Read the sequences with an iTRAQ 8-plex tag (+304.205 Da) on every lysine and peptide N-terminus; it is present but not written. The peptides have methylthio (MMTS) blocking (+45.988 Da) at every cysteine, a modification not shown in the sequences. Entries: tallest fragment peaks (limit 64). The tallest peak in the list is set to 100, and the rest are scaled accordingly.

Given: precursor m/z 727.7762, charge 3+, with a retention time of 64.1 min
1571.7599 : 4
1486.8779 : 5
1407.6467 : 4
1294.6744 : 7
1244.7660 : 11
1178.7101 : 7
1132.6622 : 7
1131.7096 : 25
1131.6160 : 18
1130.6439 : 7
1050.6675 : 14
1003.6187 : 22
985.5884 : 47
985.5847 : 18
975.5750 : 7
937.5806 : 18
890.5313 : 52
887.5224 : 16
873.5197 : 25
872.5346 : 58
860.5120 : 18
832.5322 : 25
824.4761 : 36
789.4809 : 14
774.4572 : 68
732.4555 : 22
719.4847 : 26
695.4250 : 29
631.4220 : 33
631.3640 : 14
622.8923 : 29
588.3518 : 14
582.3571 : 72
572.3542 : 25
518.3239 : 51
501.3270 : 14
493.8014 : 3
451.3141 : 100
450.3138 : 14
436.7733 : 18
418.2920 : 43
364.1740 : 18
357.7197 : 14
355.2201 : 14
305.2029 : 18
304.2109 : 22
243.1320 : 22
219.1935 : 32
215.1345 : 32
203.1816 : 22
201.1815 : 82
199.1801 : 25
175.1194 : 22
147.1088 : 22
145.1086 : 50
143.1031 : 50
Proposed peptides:
1) VNLTGTIQLLEIMK (confidence 99%)
Mods: only the fixed ones | Theoretical neutral mass: 2180.3064 Da | Precursor error: +0.2 ppm | Explained intensity: 32% | Protein: UDP-glucose 4-epimerase (GALE, Q14376) | Protein positions: 107-120 | Observed mass: 2180.307 Da | Order taken from the database: V1-N2, L3-T4
What each peak is: 451.3141 (y1), 518.3239 (b2), 582.3571 (y2), 732.4555 (b4), 789.4809 (b5), 824.4761 (y4), 890.5313 (b6), 937.5806 (y5), 985.5884 (b7-18), 1003.6187 (b7), 1050.6675 (y6), 1178.7101 (y7), 1244.7660 (b9), 1486.8779 (b11)

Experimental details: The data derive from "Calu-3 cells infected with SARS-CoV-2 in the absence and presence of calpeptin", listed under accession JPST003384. Origin (species): Homo sapiens. The sample: strain: Calu-3; material: cells. Digested with trypsin. The experiment used TripleTOF 5600 as its mass spectrometer.